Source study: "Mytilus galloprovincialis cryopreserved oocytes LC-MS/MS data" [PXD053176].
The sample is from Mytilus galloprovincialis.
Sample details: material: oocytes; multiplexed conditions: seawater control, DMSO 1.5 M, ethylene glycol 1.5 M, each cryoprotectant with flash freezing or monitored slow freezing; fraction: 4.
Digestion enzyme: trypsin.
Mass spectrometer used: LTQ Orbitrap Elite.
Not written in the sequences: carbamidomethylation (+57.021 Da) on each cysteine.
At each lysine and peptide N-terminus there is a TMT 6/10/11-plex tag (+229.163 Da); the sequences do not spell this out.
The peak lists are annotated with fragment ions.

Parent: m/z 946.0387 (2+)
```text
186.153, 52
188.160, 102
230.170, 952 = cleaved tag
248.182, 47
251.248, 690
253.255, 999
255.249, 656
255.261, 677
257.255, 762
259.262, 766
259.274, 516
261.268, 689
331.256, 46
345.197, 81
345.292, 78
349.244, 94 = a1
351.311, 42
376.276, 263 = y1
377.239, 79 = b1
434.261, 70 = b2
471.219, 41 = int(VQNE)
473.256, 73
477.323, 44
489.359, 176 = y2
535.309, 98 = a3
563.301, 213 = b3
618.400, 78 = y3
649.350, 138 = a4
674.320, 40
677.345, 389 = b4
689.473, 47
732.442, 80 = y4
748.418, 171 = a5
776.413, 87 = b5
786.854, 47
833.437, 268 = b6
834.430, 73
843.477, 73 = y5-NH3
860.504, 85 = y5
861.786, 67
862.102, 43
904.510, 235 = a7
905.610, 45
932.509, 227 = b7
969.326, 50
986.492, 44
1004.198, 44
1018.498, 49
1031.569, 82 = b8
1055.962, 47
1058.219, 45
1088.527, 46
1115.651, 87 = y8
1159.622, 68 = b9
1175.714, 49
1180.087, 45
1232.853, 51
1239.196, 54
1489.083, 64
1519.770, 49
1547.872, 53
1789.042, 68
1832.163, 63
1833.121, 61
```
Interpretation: FGENVGVVQNEIK
Assignment confidence: near certain, 99%
Next best: none found
Modified residues: only the fixed ones
Molecular formula: C79[13C]8H141N19[15N]2O25
Monoisotopic mass: 1890.0617 Da
Intensity explained: 35%
Source protein: Cation-dependent mannose-6-phosphate receptor (MGAL_10B038450, A0A8B6EQS7)
Precursor neutral mass: 1890.063 Da
Order not fixed by the main ion series: none